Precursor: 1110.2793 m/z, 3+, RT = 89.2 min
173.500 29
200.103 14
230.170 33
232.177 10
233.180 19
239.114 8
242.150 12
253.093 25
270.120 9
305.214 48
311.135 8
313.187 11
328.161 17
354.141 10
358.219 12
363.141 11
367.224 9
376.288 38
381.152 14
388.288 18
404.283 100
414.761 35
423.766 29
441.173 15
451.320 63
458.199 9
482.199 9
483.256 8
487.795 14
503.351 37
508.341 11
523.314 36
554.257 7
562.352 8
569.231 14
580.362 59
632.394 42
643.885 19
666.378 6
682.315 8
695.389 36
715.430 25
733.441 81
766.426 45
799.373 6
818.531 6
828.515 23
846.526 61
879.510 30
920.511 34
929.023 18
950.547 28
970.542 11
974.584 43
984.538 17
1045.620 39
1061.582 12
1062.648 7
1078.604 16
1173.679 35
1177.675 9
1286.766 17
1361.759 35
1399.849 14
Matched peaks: y1 +K(+304.21) 451.320; y2 +E 580.362; y3 +D 695.389; y4 +A 766.426; y5 +L 879.510; y6 +A 950.547; y7 +Q 1078.604; y8 +V 1177.675; y10 +PS 1361.759; b1 +(+304.21)-V 404.283; b2 +V 503.351; b3 +E 632.394; b4 +T 733.441; b5 +I 846.526; b6 +Q 974.584; b7 +A 1045.620; b8 +Q 1173.679; b9 +L 1286.766; b10 +L 1399.849; b14^2 920.511; b15^2 +Q 984.538; y2-H2O 562.352; y7-NH3 1061.582; b4-H2O 715.430; b5-H2O 828.515; a1 376.288; a5 818.531; int. QA 200.103; int. TH 239.114; int. IQ 242.150; int. HD 253.093; int. IQA 313.187; int. QAQ 328.161; int. THD 354.141; int. HDQ 381.152; int. STHD 441.173; int. THDQ 482.199; int. PSVQA 483.256; cleaved tag 305.214
Potential peptides:
- (+304.21)-VVETIQAQLLSTHDQPSVQALADEK(+304.21) - 99%
Modifications: a TMTpro tag on the N-terminus and a TMTpro tag on K25
Mass error: -0.3 ppm
Intensity explained: 75%
Protein: Serine/threonine-protein kinase BRSK1 (Brsk1, B2DD29)
Taxon: Rattus norvegicus
Neutral mass: 3327.816 Da

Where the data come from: Sampled organism(s): Rattus norvegicus. Experimental condition: material: whole brain. Cleaved with trypsin. Measured on Orbitrap Fusion (HCD).